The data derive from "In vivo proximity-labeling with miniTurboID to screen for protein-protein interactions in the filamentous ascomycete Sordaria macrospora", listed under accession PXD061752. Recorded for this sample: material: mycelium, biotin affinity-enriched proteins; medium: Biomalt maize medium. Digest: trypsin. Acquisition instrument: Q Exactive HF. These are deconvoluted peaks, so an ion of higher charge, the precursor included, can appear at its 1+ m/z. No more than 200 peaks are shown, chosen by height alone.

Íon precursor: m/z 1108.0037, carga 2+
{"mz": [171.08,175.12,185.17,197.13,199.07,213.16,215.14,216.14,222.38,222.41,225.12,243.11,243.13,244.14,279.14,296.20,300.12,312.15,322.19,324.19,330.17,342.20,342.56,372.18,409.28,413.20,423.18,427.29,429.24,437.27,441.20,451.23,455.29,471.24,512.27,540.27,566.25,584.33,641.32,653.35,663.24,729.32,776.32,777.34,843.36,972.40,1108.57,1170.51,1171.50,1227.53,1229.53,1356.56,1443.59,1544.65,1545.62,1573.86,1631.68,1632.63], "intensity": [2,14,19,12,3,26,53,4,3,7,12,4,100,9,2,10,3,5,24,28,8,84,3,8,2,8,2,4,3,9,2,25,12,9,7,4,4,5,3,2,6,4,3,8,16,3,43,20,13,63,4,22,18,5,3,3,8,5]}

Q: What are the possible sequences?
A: EIVIESTSEGPTENYDEFR (confidence 99%)

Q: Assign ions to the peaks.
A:
ion	m/z
y1	175.12
y2	322.19
y3	451.23
y4	566.25
y5	729.32
y6	843.36
y7	972.40
y9	1170.51
y10	1227.53
y11	1356.56
y12	1443.59
y13	1544.65
y14	1631.68
b2	243.13
b3	342.20
b4	455.29
b5	584.33
b2-H2O	225.12
b3-H2O	324.19
b4-H2O	437.27
b6-H2O	653.35
a2	215.14
a4	427.29
int IV-CO	185.17
int IV	213.16
int IES-H2O	312.15
int IES	330.17
int VIES	429.24
a2 iso1	216.14
b2 iso1	244.14

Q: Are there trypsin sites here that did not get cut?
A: No, none.

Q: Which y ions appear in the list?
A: y1, y2, y3, y4, y5, y6, y7, y9, y10, y11, y12, y13 and y14.

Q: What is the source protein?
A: Cofilin (SMACR_12757, A0A8S9A0L3), residues 18 to 36.

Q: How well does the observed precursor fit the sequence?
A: The calculated m/z is 1108.0055, so the error is -1.6 ppm.